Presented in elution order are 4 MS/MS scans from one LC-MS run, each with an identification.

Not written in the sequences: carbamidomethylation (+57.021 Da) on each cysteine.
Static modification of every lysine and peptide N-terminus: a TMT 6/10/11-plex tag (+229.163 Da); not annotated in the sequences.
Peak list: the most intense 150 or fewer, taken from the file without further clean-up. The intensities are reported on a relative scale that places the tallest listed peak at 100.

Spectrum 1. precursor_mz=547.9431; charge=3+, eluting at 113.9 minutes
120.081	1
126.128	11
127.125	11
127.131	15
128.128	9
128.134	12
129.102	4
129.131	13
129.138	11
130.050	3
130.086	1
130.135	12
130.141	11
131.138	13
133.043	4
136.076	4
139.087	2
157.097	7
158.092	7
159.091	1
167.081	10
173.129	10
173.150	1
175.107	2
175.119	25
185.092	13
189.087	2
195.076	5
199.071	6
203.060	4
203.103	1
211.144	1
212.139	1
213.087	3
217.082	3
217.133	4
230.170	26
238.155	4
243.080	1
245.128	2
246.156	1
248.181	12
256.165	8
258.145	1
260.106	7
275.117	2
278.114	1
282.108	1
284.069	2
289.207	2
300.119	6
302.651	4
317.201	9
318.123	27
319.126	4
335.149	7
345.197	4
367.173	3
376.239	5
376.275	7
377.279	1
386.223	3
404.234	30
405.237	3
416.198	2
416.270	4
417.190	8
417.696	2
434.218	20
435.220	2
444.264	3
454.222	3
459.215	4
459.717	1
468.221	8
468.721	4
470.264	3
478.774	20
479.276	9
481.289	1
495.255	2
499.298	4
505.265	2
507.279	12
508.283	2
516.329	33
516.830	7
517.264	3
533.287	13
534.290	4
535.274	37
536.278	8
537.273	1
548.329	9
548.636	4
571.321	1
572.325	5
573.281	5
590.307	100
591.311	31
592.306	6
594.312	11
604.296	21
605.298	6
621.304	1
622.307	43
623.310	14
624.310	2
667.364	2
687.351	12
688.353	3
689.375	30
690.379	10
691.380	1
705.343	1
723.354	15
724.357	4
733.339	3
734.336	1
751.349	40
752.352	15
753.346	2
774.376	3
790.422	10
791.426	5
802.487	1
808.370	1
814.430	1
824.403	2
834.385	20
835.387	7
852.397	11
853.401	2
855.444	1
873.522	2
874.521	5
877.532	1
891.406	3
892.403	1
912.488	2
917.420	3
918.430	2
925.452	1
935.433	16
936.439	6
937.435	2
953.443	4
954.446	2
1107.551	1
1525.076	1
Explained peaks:
- tag reporter, 126.128
- tag reporter, 127.125
- tag reporter, 127.131
- tag reporter, 128.128
- tag reporter, 128.134
- int. VG-CO, 129.102
- tag reporter, 129.131
- tag reporter, 129.138
- tag reporter, 130.135
- tag reporter, 130.141
- tag reporter, 131.138
- immonium C(cam), 133.043
- int. VG, 157.097
- y1-NH3, 158.092
- int. TT-CO, 175.107
- y1, 175.119
- int. TT-H2O, 185.092
- int. SE-CO, 189.087
- int. SE-H2O, 199.071
- int. TT, 203.103
- int. SE, 217.082
- tag ion, 230.170
- int. VGV, 256.165
- int. TVG, 258.145
- int. VC, 260.106
- a1, 289.207
- b1, 317.201
- y2-NH3, 318.123
- y2-NH3 M+1, 319.126
- y2, 335.149
- a2, 376.239
- b2-H2O, 386.223
- b2, 404.234
- b2 M+1, 405.237
- int. GVVC, 416.198
- y3-NH3, 417.190
- y3, 434.218
- y3 M+1, 435.220
- a3, 507.279
- a3 M+1, 508.283
- b3-H2O, 517.264
- y4, 533.287
- y4 M+1, 534.290
- b3, 535.274
- b3 M+1, 536.278
- y5-NH3, 573.281
- y5, 590.307
- y5 M+1, 591.311
- a4, 594.312
- b4-H2O, 604.296
- b4-H2O M+1, 605.298
- b4, 622.307
- b4 M+1, 623.310
- b4 M+2, 624.310
- y6, 689.375
- y6 M+1, 690.379
- y6 M+2, 691.380
- a5, 723.354
- a5 M+1, 724.357
- b5-H2O, 733.339
- b5-H2O M+1, 734.336
- b5, 751.349
- b5 M+1, 752.352
- y7, 790.422
- y7 M+1, 791.426
- a6, 824.403
- b6-H2O, 834.385
- b6-H2O M+1, 835.387
- b6, 852.397
- b6 M+1, 853.401
- a7, 925.452
- b7-H2O, 935.433
- b7-H2O M+1, 936.439
- b7-H2O M+2, 937.435
- b7, 953.443
- b7 M+1, 954.446
- y10, 1107.551
Likeliest peptide: SSMSETTVGVVCR, probability 99%

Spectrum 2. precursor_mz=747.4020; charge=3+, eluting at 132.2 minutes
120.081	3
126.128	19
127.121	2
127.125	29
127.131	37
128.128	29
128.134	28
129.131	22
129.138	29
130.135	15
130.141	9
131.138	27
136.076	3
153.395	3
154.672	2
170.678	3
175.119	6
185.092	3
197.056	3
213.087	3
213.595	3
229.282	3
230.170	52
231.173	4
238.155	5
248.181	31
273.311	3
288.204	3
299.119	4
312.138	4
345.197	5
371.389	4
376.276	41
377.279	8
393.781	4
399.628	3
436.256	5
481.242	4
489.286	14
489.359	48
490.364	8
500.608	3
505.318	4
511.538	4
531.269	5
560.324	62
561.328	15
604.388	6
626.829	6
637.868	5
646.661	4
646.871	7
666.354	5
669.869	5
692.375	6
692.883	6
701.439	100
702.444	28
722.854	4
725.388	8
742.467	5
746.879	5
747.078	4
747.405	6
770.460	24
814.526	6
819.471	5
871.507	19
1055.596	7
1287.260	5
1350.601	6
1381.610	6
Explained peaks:
- tag reporter, 126.128
- tag reporter, 127.121
- tag reporter, 127.125
- tag reporter, 127.131
- tag reporter, 128.128
- tag reporter, 128.134
- tag reporter, 129.131
- tag reporter, 129.138
- tag reporter, 130.135
- tag reporter, 130.141
- tag reporter, 131.138
- int. PD-CO, 185.092
- int. PD, 213.087
- tag ion, 230.170
- tag ion M+1, 231.173
- y1, 376.276
- y1 M+1, 377.279
- b3, 489.286
- y2, 489.359
- y2 M+1, 490.364
- b4, 560.324
- b4 M+1, 561.328
- y3, 604.388
- y4, 701.439
- y4 M+1, 702.444
- a6, 742.467
- b6, 770.460
- y5, 814.526
- b7, 871.507
- b9-CH4SO, 1055.596
Likeliest peptide: STAAPLTM[+15.9949]TM[+15.9949]CLPDLK, probability 90%

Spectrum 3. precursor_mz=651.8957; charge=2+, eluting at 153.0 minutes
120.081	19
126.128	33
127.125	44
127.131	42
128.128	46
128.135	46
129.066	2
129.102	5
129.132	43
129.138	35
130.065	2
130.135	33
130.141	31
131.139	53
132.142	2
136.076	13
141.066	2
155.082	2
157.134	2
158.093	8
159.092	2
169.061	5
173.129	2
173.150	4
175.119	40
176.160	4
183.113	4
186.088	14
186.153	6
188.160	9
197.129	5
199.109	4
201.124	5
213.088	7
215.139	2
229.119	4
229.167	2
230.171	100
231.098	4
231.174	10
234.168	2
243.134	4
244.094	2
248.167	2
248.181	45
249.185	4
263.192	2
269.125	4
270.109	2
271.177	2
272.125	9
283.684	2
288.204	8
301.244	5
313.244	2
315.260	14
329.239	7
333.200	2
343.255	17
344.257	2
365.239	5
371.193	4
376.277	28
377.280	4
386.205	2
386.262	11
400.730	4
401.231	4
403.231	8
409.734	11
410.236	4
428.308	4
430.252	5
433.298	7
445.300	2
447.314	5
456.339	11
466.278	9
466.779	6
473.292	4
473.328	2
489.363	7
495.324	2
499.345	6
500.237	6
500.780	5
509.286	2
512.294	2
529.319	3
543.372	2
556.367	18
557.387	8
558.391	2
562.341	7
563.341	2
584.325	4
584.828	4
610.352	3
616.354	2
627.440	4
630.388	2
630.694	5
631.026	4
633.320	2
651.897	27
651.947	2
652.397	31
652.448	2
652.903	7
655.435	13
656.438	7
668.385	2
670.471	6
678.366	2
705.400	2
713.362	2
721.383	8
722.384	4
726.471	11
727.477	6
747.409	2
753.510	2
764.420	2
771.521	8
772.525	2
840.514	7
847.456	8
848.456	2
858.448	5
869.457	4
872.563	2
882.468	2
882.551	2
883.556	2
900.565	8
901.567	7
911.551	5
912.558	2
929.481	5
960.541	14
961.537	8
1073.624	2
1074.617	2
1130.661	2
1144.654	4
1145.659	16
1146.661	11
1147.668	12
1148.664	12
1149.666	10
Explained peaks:
- tag reporter, 126.128
- tag reporter, 127.125
- tag reporter, 127.131
- tag reporter, 128.128
- tag reporter, 128.135
- tag reporter, 129.132
- tag reporter, 129.138
- tag reporter, 130.135
- tag reporter, 130.141
- tag reporter, 131.139
- tag reporter M+1, 132.142
- y1-NH3, 158.093
- y1, 175.119
- tag ion, 230.171
- tag ion M+1, 231.174
- a1, 315.260
- b1, 343.255
- b1 M+1, 344.257
- y3-NH3, 386.205
- y3, 403.231
- b2, 456.339
- b3, 557.387
- b3 M+1, 558.391
- y5, 633.320
- prec++, 651.897
- prec++ M+1, 652.397
- prec++ M+2, 652.903
- b4, 670.471
- b5-H2O, 753.510
- b5, 771.521
- b5 M+1, 772.525
- y7, 847.456
- y7 M+1, 848.456
- a6, 872.563
- b6-H2O, 882.551
- b6-H2O M+1, 883.556
- b6, 900.565
- b6 M+1, 901.567
- y8, 960.541
- y8 M+1, 961.537
Likeliest peptide: ILTLTEVER, probability 99%

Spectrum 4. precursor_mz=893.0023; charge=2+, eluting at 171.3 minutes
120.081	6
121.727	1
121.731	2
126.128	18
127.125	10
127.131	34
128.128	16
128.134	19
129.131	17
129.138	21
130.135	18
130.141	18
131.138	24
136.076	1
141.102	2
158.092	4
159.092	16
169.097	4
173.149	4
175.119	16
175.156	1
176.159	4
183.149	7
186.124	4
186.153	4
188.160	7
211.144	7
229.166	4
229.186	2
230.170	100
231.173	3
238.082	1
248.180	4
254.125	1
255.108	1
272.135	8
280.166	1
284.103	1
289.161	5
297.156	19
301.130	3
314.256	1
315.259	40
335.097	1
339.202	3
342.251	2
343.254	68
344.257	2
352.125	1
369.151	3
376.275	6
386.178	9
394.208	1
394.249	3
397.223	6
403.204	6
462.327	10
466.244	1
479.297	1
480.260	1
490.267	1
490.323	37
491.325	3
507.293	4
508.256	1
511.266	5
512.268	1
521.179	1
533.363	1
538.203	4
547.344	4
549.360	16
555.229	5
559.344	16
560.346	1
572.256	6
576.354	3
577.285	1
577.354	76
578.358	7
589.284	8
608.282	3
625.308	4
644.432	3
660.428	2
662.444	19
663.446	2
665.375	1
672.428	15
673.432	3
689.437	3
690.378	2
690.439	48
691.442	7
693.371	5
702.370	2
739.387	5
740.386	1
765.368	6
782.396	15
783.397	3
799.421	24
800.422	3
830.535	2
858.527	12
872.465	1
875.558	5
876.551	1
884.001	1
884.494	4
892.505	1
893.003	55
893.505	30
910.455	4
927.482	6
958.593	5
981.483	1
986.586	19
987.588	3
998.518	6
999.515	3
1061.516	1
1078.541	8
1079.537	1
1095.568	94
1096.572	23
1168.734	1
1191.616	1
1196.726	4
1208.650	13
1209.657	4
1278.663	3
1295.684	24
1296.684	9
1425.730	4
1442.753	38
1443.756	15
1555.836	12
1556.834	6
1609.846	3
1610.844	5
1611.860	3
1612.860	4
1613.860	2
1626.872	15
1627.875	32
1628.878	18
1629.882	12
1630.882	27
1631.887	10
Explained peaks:
- immonium F, 120.081
- tag reporter, 126.128
- tag reporter, 127.125
- tag reporter, 127.131
- tag reporter, 128.128
- tag reporter, 128.134
- tag reporter, 129.131
- tag reporter, 129.138
- tag reporter, 130.135
- tag reporter, 130.141
- tag reporter, 131.138
- int. PA-CO, 141.102
- y1-NH3, 158.092
- immonium W, 159.092
- int. PA, 169.097
- y1, 175.119
- int. LP-CO, 183.149
- int. LP, 211.144
- tag ion, 230.170
- tag ion M+1, 231.173
- y2-NH3, 272.135
- y2, 289.161
- int. PAQ, 297.156
- int. WN, 301.130
- a1, 315.259
- int. QPL, 339.202
- b1, 343.254
- b1 M+1, 344.257
- y3-NH3, 386.178
- int. PAQP, 394.208
- int. PLW, 397.223
- y3, 403.204
- a2, 462.327
- b2, 490.323
- b2 M+1, 491.325
- int. PAQPL, 507.293
- int. PLWN, 511.266
- int. PLWN M+1, 512.268
- a3, 549.360
- b3-H2O, 559.344
- b3-H2O M+1, 560.346
- y4-NH3, 572.256
- b3, 577.354
- b3 M+1, 578.358
- y4, 589.284
- int. PLWNN, 625.308
- a4, 662.444
- a4 M+1, 663.446
- b4-H2O, 672.428
- b4-H2O M+1, 673.432
- b4, 690.439
- b4 M+1, 691.442
- int. PAQPLW, 693.371
- y5, 702.370
- y6-NH3, 782.396
- y6-NH3 M+1, 783.397
- y6, 799.421
- y6 M+1, 800.422
- a6, 830.535
- b6, 858.527
- prec-H2O++, 884.001
- prec-NH3++, 884.494
- prec++, 893.003
- prec++ M+1, 893.505
- y7-NH3, 910.455
- y7, 927.482
- a7, 958.593
- y8-NH3, 981.483
- b7, 986.586
- b7 M+1, 987.588
- y8, 998.518
- y8 M+1, 999.515
- y9-NH3, 1078.541
- y9-NH3 M+1, 1079.537
- y9, 1095.568
- y9 M+1, 1096.572
- a9, 1168.734
- y10-NH3, 1191.616
- b9, 1196.726
- y10, 1208.650
- y10 M+1, 1209.657
- y11-NH3, 1278.663
- y11, 1295.684
- y11 M+1, 1296.684
- y12-NH3, 1425.730
- y12, 1442.753
- y12 M+1, 1443.756
Likeliest peptide: LFSLPAQPLWNNR, probability 99%

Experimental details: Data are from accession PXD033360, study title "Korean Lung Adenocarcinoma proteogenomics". The sample was prepared from Homo sapiens. The sample: material: lung tissue; clinical group: never-smoker lung adenocarcinoma without EGFR or ALK alteration; extract: tryptic peptides, high-pH reversed-phase fraction, global proteome; fraction: 7. The peptides result from digestion with trypsin. Run on Q Exactive, fragmented with HCD.